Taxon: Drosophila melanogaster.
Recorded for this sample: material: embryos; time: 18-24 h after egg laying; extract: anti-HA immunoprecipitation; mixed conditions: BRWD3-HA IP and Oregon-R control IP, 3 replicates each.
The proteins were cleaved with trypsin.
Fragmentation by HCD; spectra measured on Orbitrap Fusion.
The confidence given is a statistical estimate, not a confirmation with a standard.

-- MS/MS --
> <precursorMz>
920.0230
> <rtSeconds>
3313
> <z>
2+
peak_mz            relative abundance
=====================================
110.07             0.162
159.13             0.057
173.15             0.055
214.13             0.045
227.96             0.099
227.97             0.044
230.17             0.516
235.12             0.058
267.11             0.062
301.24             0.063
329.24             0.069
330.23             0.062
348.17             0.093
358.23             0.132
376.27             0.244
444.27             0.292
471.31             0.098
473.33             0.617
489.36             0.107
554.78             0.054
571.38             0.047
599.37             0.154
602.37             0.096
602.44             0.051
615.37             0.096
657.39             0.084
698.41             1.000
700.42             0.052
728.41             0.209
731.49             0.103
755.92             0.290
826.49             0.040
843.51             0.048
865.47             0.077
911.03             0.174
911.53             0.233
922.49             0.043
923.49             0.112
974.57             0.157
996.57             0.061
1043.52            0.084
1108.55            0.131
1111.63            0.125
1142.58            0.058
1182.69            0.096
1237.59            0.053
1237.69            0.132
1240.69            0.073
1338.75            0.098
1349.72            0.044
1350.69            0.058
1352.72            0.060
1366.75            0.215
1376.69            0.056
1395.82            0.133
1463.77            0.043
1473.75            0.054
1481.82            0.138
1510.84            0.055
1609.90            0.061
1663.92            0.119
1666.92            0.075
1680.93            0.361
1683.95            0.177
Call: [+229.1629]-QLQEHGADELLK[+229.1629]
Estimated probability: 99%
Not ruled out: none in contention
Modifications: a TMT 6/10/11-plex tag on the N-terminus and a TMT 6/10/11-plex tag on K12; Elemental formula: C75[13C]8H137N19[15N]2O25; Calculated mass: 1838.0304 Da; Bond coverage: 10 of 11; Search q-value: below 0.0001; Protein match: Actin-related protein 2/3 complex subunit 2 (Arpc2, Q9VIM5); Species: Drosophila melanogaster; Observed mass: 1838.031 Da; Order not shown by the fragments: A7-D8
Explained peaks:
110.07 H immonium
230.17 whole tag
330.23 a1
358.23 b1
376.27 y1
471.31 b2
489.36 y2
554.78 b8++
571.38 a3
599.37 b3
602.44 y3
700.42 a4
728.41 b4
731.49 y4
865.47 b5
922.49 b6
974.57 y7
1108.55 b8
1111.63 y8
1237.59 b9
1350.69 b10
1463.77 b11
1481.82 y11